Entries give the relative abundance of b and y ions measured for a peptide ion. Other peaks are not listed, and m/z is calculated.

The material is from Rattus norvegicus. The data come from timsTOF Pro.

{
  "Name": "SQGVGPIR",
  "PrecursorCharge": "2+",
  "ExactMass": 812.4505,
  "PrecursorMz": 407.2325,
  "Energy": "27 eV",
  "x": [273.1194, 385.2558, 442.2773, 541.3456, 598.3671],
  "RelativeIntensity": [572, 391, 680, 427, 999],
  "label": ["b_3", "y_3", "y_4", "y_5", "y_6"]
}

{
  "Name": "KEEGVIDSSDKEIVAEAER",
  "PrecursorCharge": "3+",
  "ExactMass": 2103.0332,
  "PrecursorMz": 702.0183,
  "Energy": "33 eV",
  "x": [387.1874, 504.2412, 575.2784, 667.3333, 674.3468, 715.8541, 765.3883, 787.4308, 923.9551],
  "RelativeIntensity": [384, 999, 973, 973, 448, 909, 615, 730, 833],
  "label": ["b_3", "y_4", "y_5", "y_12 2+", "y_6", "b_13 2+", "b_14 2+", "y_7", "y_17 2+"]
}

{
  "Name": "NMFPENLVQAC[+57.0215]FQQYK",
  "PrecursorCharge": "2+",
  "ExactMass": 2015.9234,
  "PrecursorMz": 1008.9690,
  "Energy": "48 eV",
  "x": [246.0907, 393.1591, 713.3617, 733.2974, 846.3815, 873.3923, 944.4294, 945.4499, 1072.4880, 1073.5084, 1171.5565, 1527.7261, 1624.7788],
  "RelativeIntensity": [686, 646, 272, 454, 323, 565, 999, 636, 363, 545, 313, 404, 252],
  "label": ["b_2", "b_3", "y_5", "b_6", "b_7", "y_6", "y_7", "b_8", "y_8", "b_9", "y_9", "y_12", "y_13"]
}